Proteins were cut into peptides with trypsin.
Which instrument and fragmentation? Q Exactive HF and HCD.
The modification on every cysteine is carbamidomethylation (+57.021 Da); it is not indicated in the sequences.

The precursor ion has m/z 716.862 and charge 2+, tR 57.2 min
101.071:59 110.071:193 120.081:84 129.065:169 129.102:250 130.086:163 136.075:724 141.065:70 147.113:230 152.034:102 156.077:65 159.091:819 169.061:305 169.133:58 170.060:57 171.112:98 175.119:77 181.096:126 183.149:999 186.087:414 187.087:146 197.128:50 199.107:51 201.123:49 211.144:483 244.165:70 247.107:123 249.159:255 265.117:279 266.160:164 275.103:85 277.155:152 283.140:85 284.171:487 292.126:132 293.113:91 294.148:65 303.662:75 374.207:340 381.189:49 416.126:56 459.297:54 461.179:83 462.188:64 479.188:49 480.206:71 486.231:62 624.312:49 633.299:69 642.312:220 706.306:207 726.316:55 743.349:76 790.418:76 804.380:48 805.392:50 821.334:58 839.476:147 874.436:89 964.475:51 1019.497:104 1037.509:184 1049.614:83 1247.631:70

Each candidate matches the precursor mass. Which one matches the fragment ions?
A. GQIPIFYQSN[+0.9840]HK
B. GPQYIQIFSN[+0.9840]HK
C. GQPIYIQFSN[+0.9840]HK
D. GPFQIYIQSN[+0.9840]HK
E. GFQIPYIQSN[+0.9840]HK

C
Matches among the b and y ions: 7 for A, 6 for B, 11 for C, 3 for D and 3 for E.

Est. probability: 0.99
Fragment ions:
147.113: y1
284.171: y2
486.231: y4
633.299: y5
381.189: y6 2+
874.436: y7
1037.509: y8
1247.631: y10
624.312: y10 2+
186.087: b2
283.140: b3
129.102: y1-H2O
130.086: y1-NH3
266.160: y2-H2O
743.349: y6-H2O
1019.497: y8-H2O
169.061: b2-NH3
374.207: int PIY
101.071: imm Q
110.071: imm H
120.081: imm F
136.075: imm Y